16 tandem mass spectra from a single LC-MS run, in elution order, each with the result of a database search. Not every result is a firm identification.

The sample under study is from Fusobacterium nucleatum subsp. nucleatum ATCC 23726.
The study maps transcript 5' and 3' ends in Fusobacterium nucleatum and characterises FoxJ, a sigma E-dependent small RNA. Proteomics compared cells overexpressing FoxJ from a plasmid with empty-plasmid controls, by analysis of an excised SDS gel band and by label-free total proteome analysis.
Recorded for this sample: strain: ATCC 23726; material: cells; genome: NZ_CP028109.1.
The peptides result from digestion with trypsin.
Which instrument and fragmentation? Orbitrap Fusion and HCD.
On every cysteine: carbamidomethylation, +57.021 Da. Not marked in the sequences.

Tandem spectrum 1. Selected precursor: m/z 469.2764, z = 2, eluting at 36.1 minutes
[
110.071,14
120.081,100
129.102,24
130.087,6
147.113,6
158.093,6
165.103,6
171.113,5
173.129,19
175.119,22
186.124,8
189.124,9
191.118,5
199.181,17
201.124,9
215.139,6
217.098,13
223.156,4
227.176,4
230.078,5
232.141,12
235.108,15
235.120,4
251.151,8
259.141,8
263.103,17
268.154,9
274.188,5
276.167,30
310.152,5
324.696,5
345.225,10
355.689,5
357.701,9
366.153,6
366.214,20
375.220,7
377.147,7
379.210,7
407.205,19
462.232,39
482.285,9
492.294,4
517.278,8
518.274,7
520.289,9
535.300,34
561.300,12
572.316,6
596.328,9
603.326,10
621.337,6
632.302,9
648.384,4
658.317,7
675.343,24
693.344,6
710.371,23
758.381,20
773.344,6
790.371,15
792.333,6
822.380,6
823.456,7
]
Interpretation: ILNNHIGR with an M+1 precursor
ID confidence: high, 90%
Molecular formula: C40H69N15O11
Cleavages seen: 7 of 7
Peak identities: 110.07 (Imm-H) | 158.09 (y1-NH3) | 175.12 (y1) | 199.18 (a2) | 227.18 (b2) | 232.14 (y2) | 345.23 (y3) | 355.69 (y6²⁺) | 482.29 (y4) | 596.33 (y5) | 693.34 (y6-NH3) | 710.37 (y6) | 823.46 (y7)

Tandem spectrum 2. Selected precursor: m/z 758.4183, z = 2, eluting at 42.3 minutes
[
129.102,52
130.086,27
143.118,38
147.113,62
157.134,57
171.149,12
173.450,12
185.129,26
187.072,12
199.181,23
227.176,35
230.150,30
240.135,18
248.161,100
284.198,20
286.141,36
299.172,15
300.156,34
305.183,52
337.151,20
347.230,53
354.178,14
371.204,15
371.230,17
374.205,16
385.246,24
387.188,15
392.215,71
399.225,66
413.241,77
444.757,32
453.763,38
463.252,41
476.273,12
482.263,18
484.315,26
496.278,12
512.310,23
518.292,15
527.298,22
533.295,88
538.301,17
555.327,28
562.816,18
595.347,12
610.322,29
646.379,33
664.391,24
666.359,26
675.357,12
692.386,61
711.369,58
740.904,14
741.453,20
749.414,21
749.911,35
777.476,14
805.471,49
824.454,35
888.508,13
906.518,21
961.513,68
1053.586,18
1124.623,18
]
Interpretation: AINNK(me)HITFASGTK
ID confidence: high, 90%
Molecular formula: C67H110N20O20
Cleavages seen: 11 of 13
Taxon: Fusobacterium nucleatum
Peak identities: 129.10 (y1-H2O) | 130.09 (y1-NH3) | 147.11 (y1) | 157.13 (a2) | 185.13 (b2) | 230.15 (y2-H2O) | 248.16 (y2) | 299.17 (b3) | 305.18 (y3) | 371.20 (internal-NNK(me)) | 374.21 (y4-H2O) | 392.22 (y4) | 444.76 (b8-H2O²⁺) | 453.76 (b8²⁺) | 463.25 (y5) | 518.29 (b9-H2O²⁺) | 527.30 (b9²⁺) | 538.30 (b5-NH3) | 555.33 (b5) | 562.82 (b10²⁺) | 610.32 (y6) | 664.39 (a6) | 666.36 (y12²⁺) | 675.36 (b6-NH3) | 692.39 (b6) | 711.37 (y7) | 749.41 (parent-H2O²⁺) | 749.91 (parent-NH3²⁺) | 777.48 (a7) | 805.47 (b7) | 824.45 (y8) | 888.51 (b8-H2O) | 906.52 (b8) | 961.51 (y9) | 1053.59 (b9) | 1124.62 (b10)

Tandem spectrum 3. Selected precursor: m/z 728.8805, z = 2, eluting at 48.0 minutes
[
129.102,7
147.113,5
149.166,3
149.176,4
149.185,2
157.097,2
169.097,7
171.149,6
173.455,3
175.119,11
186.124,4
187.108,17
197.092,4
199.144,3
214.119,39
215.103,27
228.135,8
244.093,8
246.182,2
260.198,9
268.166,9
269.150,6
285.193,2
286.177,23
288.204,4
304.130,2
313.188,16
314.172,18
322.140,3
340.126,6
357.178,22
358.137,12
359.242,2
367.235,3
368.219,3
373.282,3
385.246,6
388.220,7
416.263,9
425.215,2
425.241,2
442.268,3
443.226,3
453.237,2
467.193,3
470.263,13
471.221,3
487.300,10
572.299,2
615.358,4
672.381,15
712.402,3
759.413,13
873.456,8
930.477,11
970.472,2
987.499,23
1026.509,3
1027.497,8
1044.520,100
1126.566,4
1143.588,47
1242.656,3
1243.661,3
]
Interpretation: VN(deam)VVGGGNSGQAGAIR
ID confidence: moderate, 80%
Close rivals: VNVVGGGNSGQAGAIR with an M+1 precursor (very low, 10%)
Taxon: Fusobacterium nucleatum
Peak identities, taking the likeliest candidate: 129.10 (internal-VG-CO) | 157.10 (internal-VG) | 171.15 (internal-VV-CO) | 175.12 (y1) | 187.11 (a2) | 197.09 (b2-H2O) | 199.14 (internal-VV) | 214.12 (internal-VGG) | 215.10 (b2) | 286.18 (a3) | 288.20 (y2) | 313.19 (internal-VVGG) | 314.17 (b3) | 359.24 (y3) | 416.26 (y4) | 442.27 (a5) | 453.24 (b5-NH3) | 470.26 (b5) | 487.30 (y5) | 572.30 (y13²⁺) | 615.36 (y6) | 672.38 (y7) | 759.41 (y8) | 873.46 (y9) | 930.48 (y10) | 987.50 (y11) | 1026.51 (y12-H2O) | 1027.50 (y12-NH3) | 1044.52 (y12) | 1126.57 (y13-NH3) | 1143.59 (y13) | 1242.66 (y14) | 1243.66 (y14+i)

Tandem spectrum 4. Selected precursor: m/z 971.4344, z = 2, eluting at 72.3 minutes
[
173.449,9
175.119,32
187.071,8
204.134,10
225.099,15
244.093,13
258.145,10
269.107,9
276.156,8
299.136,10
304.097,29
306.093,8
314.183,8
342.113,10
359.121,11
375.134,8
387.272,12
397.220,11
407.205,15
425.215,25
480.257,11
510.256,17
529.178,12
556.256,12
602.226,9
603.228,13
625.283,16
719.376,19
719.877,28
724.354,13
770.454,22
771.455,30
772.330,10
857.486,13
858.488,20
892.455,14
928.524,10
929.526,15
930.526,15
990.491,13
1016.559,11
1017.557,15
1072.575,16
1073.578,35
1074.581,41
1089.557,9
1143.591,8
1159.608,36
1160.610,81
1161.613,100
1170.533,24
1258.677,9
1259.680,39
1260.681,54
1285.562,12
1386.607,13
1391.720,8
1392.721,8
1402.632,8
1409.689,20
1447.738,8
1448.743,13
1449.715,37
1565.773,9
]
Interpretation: SLSHMTN(deam)GPYEVDSFEK
ID confidence: high, 90%
Molecular formula: C84H124N20O31S
Cleavages seen: 8 of 16
Taxon: Fusobacterium nucleatum
Peak identities: 258.15 (y2-H2O) | 276.16 (y2) | 397.22 (a4) | 407.21 (b4-H2O) | 425.22 (b4) | 510.26 (y4) | 556.26 (b5) | 625.28 (y5) | 724.35 (y6) | 772.33 (b7) | 1170.53 (y10) | 1285.56 (y11) | 1386.61 (y12)

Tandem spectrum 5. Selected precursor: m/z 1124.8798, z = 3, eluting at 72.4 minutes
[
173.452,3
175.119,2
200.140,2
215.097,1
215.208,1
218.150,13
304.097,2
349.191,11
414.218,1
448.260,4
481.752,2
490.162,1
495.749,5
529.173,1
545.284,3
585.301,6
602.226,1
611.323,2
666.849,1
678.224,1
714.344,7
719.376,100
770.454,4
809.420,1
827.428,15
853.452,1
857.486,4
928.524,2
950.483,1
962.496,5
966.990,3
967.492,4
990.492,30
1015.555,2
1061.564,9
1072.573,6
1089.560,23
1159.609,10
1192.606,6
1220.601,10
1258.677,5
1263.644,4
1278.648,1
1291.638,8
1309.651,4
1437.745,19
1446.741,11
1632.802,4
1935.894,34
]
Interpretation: YFENEAKTDDKNAIVWASLGQIYMNFFR with an M+2 precursor
ID confidence: very low, 35%
Close rivals: YFENEAKTDDKN(deam)AIVWASLGQIYMNFFR with an M+1 precursor (very low, 20%)
Peak identities, taking the likeliest candidate: 175.12 (y1) | 495.75 (y7²⁺) | 714.34 (y5) | 990.49 (y7) | 1446.74 (y12) | 1632.80 (y13)

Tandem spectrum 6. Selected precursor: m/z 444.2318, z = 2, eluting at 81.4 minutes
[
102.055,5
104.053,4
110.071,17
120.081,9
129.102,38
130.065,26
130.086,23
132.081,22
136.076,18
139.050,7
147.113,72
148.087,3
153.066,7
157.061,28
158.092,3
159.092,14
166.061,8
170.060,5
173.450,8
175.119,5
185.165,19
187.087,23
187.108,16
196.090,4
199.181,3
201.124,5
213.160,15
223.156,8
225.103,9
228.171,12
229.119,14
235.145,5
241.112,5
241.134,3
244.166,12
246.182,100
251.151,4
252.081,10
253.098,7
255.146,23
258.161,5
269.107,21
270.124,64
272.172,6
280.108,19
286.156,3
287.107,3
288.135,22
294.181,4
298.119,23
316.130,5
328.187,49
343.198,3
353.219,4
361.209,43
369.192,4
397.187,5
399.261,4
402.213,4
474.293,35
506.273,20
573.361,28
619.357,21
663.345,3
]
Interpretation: MHISFPR
ID confidence: very low, 35%
Peak identities: 104.05 (Imm-M) | 110.07 (Imm-H) | 120.08 (Imm-F) | 158.09 (y1-NH3) | 175.12 (y1) | 241.11 (a2) | 255.15 (y2-NH3) | 269.11 (b2) | 272.17 (y2) | 402.21 (y3-NH3) | 506.27 (y4) | 619.36 (y5)

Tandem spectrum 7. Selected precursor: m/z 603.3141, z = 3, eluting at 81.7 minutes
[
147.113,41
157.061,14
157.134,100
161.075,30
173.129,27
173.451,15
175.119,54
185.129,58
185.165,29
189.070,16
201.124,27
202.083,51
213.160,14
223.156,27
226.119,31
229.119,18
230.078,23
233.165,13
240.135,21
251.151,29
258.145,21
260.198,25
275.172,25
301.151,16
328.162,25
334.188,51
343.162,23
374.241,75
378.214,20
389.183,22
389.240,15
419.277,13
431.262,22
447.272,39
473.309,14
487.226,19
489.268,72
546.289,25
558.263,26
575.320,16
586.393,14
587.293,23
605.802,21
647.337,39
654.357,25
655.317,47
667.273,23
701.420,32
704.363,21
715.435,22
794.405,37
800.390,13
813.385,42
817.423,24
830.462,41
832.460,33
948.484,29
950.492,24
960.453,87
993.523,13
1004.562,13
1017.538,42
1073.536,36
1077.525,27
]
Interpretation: VLSDGQGTVGVFTDGNLK with an M+1 precursor
ID confidence: very high, 99%
Molecular formula: C78H127N21O28
Cleavages seen: 9 of 17
Taxon: Fusobacterium nucleatum
Peak identities: 147.11 (y1) | 185.17 (a2) | 213.16 (b2) | 260.20 (y2) | 374.24 (y3) | 431.26 (y4) | 546.29 (y5) | 647.34 (y6) | 794.41 (y7) | 950.49 (y9)

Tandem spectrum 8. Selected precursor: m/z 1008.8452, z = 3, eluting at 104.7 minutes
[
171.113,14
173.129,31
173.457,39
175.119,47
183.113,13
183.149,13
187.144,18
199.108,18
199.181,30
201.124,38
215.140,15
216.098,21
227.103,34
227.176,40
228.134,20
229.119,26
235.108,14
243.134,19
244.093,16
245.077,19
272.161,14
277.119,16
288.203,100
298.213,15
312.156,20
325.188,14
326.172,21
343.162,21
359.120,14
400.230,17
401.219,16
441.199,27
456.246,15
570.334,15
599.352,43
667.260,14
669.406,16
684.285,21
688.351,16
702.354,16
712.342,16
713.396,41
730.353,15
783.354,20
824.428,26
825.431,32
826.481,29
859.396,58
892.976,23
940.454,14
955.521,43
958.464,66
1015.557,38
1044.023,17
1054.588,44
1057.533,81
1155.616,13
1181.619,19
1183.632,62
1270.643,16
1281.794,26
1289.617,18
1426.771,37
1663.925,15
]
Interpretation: HTSFASVEVVPEVDENVEVEINPVDIR with an M+2 precursor
ID confidence: high, 90%
Molecular formula: C132H208N34O47
Cleavages seen: 12 of 26
Taxon: Fusobacterium nucleatum
Peak identities: 175.12 (y1) | 288.20 (y2) | 312.16 (internal-PVD) | 325.19 (internal-INP) | 326.17 (internal-VPE) | 343.16 (internal-ENV) | 359.12 (internal-DEN) | 441.20 (internal-PEVD) | 456.25 (internal-VEIN) | 599.35 (y5) | 684.29 (internal-PEVDEN) | 702.35 (a7) | 712.34 (b7-H2O) | 713.40 (y6) | 730.35 (b7) | 826.48 (y7) | 859.40 (b8) | 940.45 (b9-H2O) | 955.52 (y8) | 958.46 (b9) | 1054.59 (y9) | 1057.53 (b10) | 1183.63 (y10)

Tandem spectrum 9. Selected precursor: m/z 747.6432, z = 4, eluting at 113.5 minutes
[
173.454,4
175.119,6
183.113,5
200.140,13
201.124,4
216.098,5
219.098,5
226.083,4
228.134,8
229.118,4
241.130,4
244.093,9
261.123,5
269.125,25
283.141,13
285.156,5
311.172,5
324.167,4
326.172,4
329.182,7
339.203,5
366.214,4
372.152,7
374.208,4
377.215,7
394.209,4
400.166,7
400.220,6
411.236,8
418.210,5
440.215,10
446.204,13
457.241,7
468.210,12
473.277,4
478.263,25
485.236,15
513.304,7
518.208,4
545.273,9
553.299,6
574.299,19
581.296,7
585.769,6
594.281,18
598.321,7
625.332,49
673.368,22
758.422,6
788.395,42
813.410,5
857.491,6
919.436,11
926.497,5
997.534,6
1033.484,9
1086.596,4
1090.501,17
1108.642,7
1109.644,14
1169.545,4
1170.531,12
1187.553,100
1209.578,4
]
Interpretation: GAENILSQIAIKP(ox)GQYVPGNMYFTTTR with an M+2 precursor
ID confidence: high, 90%
Molecular formula: C133H209N35O41S
Cleavages seen: 15 of 26
Taxon: Fusobacterium nucleatum
Peak identities: 175.12 (y1) | 183.11 (internal-LS-H2O) | 200.14 (internal-NI-CO) | 201.12 (internal-LS) | 216.10 (internal-SQ) | 226.08 (internal-EN-H2O) | 228.13 (internal-NI) | 244.09 (internal-EN) | 269.13 (internal-PGN) | 311.17 (internal-LSQ-H2O) | 329.18 (internal-LSQ) | 372.15 (b4) | 377.22 (y3) | 400.17 (internal-PGNM) | 400.22 (internal-SQIA) | 457.24 (a5) | 468.21 (b5-NH3) | 478.26 (y4) | 485.24 (b5) | 581.30 (b6-NH3) | 585.77 (y10-NH3²⁺) | 594.28 (y10²⁺) | 598.32 (b6) | 625.33 (y5) | 788.40 (y6) | 813.41 (b8) | 919.44 (y7) | 926.50 (b9) | 997.53 (b10) | 1033.48 (y8) | 1090.50 (y9) | 1169.55 (y10-H2O) | 1170.53 (y10-NH3) | 1187.55 (y10)

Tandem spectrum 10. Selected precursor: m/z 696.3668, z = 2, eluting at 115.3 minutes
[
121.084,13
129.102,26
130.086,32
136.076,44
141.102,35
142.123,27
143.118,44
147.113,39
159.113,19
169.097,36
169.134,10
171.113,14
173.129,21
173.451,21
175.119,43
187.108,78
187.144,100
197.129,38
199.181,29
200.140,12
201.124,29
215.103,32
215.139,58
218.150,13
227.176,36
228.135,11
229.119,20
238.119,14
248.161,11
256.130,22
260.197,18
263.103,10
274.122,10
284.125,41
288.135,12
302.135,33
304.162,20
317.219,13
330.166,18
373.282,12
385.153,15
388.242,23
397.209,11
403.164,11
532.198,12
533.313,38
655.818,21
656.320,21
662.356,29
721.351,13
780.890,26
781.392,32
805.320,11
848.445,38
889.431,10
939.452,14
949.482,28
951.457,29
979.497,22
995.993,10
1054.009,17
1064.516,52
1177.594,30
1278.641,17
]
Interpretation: ITLDTWECLLK
ID confidence: very high, 99%
Molecular formula: C63H102N14O19S
Cleavages seen: 9 of 10
Taxon: Fusobacterium nucleatum
Peak identities: 129.10 (y1-H2O) | 130.09 (y1-NH3) | 147.11 (y1) | 187.14 (a2) | 197.13 (b2-H2O) | 215.14 (b2) | 260.20 (y2) | 330.17 (internal-TLD) | 373.28 (y3) | 385.15 (internal-DTW-H2O) | 403.16 (internal-DTW) | 533.31 (y4) | 662.36 (y5) | 949.48 (y7) | 1064.52 (y8) | 1177.59 (y9) | 1278.64 (y10)

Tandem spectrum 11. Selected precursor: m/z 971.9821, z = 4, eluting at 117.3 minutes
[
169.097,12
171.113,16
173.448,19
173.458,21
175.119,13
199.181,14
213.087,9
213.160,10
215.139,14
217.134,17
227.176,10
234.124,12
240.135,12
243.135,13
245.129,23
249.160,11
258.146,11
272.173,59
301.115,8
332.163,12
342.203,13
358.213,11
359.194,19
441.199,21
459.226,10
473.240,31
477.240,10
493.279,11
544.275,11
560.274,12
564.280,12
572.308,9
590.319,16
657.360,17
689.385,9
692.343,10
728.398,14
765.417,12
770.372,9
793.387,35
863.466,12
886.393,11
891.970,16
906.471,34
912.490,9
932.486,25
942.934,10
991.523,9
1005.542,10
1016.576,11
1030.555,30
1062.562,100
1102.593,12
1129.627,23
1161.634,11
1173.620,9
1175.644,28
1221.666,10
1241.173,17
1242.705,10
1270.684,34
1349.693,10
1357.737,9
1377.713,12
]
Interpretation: GLSPFLDPNESSYDHFISGHAGTALPAAVGFAIANPDK with an M+1 precursor
ID confidence: high, 85%
Molecular formula: C176H259N45O55
Cleavages seen: 11 of 37
Taxon: Fusobacterium nucleatum
Peak identities: 171.11 (b2) | 240.14 (b3-H2O) | 258.15 (b3) | 332.16 (internal-SPF) | 358.21 (internal-PFL) | 359.19 (y3) | 473.24 (y4) | 544.28 (y5) | 657.36 (y6) | 728.40 (y7) | 932.49 (y9) | 1030.56 (y22-H2O²⁺) | 1102.59 (y11) | 1173.62 (y12) | 1270.68 (y13)

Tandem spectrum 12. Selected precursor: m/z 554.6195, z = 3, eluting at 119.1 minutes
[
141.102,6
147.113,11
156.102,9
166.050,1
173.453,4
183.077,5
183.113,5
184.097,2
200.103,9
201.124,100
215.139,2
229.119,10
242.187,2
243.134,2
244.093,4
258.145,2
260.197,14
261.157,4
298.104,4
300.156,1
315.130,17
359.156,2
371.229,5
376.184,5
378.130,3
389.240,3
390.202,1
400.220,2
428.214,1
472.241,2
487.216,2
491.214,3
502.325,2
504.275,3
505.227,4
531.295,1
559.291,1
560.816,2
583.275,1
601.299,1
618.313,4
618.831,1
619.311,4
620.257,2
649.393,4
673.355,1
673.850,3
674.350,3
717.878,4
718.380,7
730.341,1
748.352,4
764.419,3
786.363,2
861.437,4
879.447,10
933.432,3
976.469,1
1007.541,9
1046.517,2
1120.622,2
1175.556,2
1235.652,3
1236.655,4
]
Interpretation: SGLMGLIADSVLEN(deam)GGK
ID confidence: high, 85%
Molecular formula: C70H120N18O26S
Cleavages seen: 7 of 16
Taxon: Fusobacterium nucleatum
Peak identities: 147.11 (y1) | 258.15 (b3) | 261.16 (y3) | 359.16 (y4-NH3) | 376.18 (y4) | 487.22 (y5-H2O) | 505.23 (y5) | 531.30 (a6) | 559.29 (b6) | 618.31 (y6)

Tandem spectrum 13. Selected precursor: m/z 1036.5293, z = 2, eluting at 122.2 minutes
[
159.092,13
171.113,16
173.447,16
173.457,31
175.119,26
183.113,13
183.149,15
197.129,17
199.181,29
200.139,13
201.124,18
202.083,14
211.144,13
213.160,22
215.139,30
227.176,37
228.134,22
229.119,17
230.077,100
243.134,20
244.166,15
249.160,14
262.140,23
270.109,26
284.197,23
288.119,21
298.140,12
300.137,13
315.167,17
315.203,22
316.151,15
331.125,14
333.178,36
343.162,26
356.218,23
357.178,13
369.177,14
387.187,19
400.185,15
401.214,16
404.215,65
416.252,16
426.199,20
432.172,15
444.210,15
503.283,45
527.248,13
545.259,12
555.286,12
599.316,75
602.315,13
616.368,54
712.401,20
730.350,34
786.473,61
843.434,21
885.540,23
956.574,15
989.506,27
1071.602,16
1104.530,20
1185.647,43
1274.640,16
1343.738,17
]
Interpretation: N(deam)NLTTNDINDAVGIIVAADK
ID confidence: moderate, 70%
Close rivals: NN(deam)LTTNDINDAVGIIVAADK (very low, 25%)
Taxon: Fusobacterium nucleatum
Peak identities, taking the likeliest candidate: 171.11 (internal-AV) | 197.13 (internal-LT-H2O) | 199.18 (internal-II-CO) | 200.14 (internal-NL-CO) | 201.12 (internal-DI-CO) | 202.08 (a2) | 213.16 (internal-IV) | 215.14 (internal-LT) | 227.18 (internal-II) | 228.13 (internal-NL) | 229.12 (internal-DI) | 230.08 (b2) | 262.14 (y2) | 284.20 (internal-GII) | 315.17 (a3) | 316.15 (y3-NH3) | 331.13 (internal-TND) | 333.18 (y3) | 343.16 (b3) | 357.18 (internal-VAAD) | 387.19 (y4-NH3) | 400.19 (internal-NDAV) | 404.22 (y4) | 426.20 (b4-H2O) | 432.17 (internal-TTND) | 444.21 (b4) | 503.28 (y5) | 527.25 (b5-H2O) | 545.26 (b5) | 616.37 (y6) | 786.47 (y8) | 885.54 (y9) | 956.57 (y10) | 1071.60 (y11) | 1185.65 (y12)

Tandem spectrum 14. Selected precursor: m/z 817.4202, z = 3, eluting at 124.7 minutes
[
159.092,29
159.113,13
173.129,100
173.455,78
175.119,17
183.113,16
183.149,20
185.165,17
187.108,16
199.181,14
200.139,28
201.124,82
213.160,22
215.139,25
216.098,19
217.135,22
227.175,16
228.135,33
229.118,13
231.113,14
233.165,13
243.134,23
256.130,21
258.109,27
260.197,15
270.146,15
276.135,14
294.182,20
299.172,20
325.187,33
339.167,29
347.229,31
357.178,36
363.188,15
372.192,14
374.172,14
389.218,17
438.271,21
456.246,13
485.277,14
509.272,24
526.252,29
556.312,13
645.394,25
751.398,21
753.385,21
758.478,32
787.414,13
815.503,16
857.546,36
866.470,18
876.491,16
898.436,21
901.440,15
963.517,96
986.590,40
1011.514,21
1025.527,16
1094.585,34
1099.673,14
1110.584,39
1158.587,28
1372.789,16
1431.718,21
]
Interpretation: QFLISENSVSAYFPLNIYSEK with an M+1 precursor
ID confidence: high, 90%
Molecular formula: C114H169N25O35
Cleavages seen: 9 of 20
Taxon: Fusobacterium nucleatum
Peak identities: 276.14 (b2) | 325.19 (internal-PLN) | 363.19 (y3) | 372.19 (b3-NH3) | 389.22 (b3) | 438.27 (internal-PLNI) | 485.28 (b4-NH3) | 526.25 (y4) | 753.39 (y6) | 866.47 (y7) | 901.44 (b8-H2O) | 963.52 (y8) | 1110.58 (y9) | 1158.59 (b11-H2O) | 1431.72 (y12)

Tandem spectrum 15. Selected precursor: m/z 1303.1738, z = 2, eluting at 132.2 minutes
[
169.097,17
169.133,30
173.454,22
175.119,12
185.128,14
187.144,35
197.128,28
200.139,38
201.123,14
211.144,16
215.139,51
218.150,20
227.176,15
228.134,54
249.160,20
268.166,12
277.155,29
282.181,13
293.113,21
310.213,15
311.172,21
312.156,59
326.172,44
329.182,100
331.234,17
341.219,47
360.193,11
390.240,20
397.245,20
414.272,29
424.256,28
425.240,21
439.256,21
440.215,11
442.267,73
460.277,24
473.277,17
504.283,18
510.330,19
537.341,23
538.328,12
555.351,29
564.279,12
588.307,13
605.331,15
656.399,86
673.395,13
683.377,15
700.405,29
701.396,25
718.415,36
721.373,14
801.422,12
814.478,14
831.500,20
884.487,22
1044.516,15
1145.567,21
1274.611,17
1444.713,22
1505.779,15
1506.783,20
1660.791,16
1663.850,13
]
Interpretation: TLNILYIITDGIETCGGNPVEIAK with an M+1 precursor
ID confidence: high, 90%
Molecular formula: C115H190N28O38S
Cleavages seen: 16 of 23
Taxon: Fusobacterium nucleatum
Peak identities: 185.13 (internal-IA) | 187.14 (a2) | 197.13 (b2-H2O) | 200.14 (y2-H2O) | 201.12 (y2-NH3) | 215.14 (b2) | 218.15 (y2) | 227.18 (internal-IL) | 228.13 (internal-LN) | 249.16 (internal-LY-CO) | 277.16 (internal-LY) | 311.17 (b3-H2O) | 312.16 (b3-NH3) | 326.17 (internal-PVE) | 329.18 (b3) | 331.23 (y3) | 341.22 (internal-LNI) | 390.24 (internal-ILY) | 414.27 (a4) | 424.26 (b4-H2O) | 425.24 (b4-NH3) | 439.26 (internal-PVEI) | 440.22 (internal-NPVE) | 442.27 (b4) | 460.28 (y4) | 504.28 (internal-NILY) | 537.34 (b5-H2O) | 538.33 (b5-NH3) | 555.35 (b5) | 656.40 (y6) | 700.41 (b6-H2O) | 718.42 (b6) | 814.48 (b7-NH3) | 831.50 (b7) | 884.49 (y9) | 1044.52 (y10) | 1145.57 (y11) | 1274.61 (y12) | 1444.71 (y14) | 1660.79 (y16)

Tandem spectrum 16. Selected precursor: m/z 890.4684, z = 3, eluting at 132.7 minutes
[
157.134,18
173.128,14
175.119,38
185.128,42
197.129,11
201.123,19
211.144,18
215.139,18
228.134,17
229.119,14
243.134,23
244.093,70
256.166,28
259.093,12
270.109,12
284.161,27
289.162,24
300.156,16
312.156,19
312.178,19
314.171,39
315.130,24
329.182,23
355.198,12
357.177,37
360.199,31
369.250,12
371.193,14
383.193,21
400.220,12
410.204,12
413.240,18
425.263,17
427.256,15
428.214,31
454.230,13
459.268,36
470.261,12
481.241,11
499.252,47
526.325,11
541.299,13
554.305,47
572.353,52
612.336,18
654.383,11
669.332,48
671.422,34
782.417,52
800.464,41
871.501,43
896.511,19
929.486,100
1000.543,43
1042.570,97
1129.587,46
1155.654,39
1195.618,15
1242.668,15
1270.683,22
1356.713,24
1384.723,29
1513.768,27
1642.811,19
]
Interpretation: AGDLAAILTSLEENDILFIDEIHR with an M+1 precursor
ID confidence: very high, 99%
Molecular formula: C118H190N30O40
Cleavages seen: 17 of 23
Taxon: Fusobacterium nucleatum
Peak identities: 157.13 (internal-LA-CO) | 173.13 (internal-SL-CO) | 175.12 (y1) | 185.13 (internal-LA) | 197.13 (internal-LT-H2O) | 201.12 (internal-SL) | 215.14 (internal-LT) | 229.12 (internal-DL) | 243.13 (internal-LE) | 244.09 (b3) | 256.17 (internal-LAA) | 259.09 (internal-EE) | 300.16 (internal-DLA) | 312.18 (y2) | 329.18 (a4) | 357.18 (b4) | 369.25 (internal-LAAI) | 371.19 (internal-DLAA) | 400.22 (a5) | 410.20 (b5-H2O) | 425.26 (y3) | 428.21 (b5) | 481.24 (b6-H2O) | 499.25 (b6) | 554.31 (y4) | 612.34 (b7) | 669.33 (y5) | 782.42 (y6) | 929.49 (y7) | 1042.57 (y8) | 1155.65 (y9) | 1270.68 (y10) | 1384.72 (y11) | 1642.81 (y13)